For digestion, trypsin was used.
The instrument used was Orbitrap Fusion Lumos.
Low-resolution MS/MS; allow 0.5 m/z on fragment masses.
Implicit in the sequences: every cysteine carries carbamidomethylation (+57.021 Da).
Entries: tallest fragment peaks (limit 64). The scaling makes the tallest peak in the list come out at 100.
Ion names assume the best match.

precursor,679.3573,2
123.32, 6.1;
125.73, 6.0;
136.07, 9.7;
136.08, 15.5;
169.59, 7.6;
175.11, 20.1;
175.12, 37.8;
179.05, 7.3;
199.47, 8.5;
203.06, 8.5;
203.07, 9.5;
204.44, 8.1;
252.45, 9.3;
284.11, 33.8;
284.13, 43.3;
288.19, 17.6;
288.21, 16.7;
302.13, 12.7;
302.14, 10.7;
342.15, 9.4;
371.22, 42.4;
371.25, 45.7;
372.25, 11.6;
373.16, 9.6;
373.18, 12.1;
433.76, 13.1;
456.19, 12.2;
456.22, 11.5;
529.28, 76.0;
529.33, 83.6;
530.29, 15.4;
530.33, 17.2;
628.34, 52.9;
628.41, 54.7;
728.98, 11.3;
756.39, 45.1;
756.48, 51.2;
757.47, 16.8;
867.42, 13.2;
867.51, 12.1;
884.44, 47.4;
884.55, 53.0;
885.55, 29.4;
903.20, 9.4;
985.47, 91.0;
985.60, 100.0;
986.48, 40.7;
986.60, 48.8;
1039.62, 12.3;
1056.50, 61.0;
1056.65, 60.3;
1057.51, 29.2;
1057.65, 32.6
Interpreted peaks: 175.12: y(1) | 371.25: y(3) | 529.33: y(5) | 628.41: y(6) | 756.48: y(7) | 884.55: y(8) | 985.60: y(9) | 1056.50: y(10) | 203.07: b(2) | 302.13: b(3) | 373.18: b(4) | 867.42: y(8)-NH3 | 433.76: y(8)-H2O++ | 1039.62: y(10)-NH3 | 284.13: b(3)-H2O | 456.19: b(5)-H2O | 372.25: y(3) isotope | 530.29: y(5) isotope | 757.47: y(7) isotope | 885.55: y(8) isotope | 986.48: y(9) isotope
Plausible peptides:
#1 DSVATQQVGTPVR (99%)
Mods: none | Chemical formula: C56H96N18O21 | Theoretical neutral mass: 1356.6997 Da | Mass error: +0.2 ppm | Share of listed intensity explained: 48% | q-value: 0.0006